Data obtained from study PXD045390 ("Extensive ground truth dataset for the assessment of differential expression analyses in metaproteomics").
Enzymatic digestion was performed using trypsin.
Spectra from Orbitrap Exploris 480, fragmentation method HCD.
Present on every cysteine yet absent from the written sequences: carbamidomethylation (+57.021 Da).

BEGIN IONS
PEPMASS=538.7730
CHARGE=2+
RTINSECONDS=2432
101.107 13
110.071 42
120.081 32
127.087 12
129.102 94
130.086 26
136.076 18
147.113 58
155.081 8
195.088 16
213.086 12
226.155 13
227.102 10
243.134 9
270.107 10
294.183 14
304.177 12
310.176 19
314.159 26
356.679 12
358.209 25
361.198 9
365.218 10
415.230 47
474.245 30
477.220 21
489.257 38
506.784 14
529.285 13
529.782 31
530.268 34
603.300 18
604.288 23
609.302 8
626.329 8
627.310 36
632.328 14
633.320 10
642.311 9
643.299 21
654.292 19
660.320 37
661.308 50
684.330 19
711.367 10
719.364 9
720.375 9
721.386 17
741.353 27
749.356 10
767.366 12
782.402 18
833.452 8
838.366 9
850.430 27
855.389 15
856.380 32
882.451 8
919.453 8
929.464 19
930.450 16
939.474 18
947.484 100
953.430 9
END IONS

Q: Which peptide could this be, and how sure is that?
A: HGVSDASIYK, probability 0.99

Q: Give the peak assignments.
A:
  147.113 y1
  310.176 y2
  882.451 y8
  939.474 y9
  195.088 b2
  654.292 b7
  767.366 b8
  930.450 b9
  129.102 y1-H2O
  130.086 y1-NH3
  749.356 b8-H2O
  530.268 parent-NH3++
  101.107 immonium K
  110.071 immonium H
  136.076 immonium Y
Likely also present: KPEVQEAFK [z=2] - b2 226.155, y2 294.183, y3 365.218, b6 711.367, y6 721.386, b7 782.402, y7 850.430, y8 947.484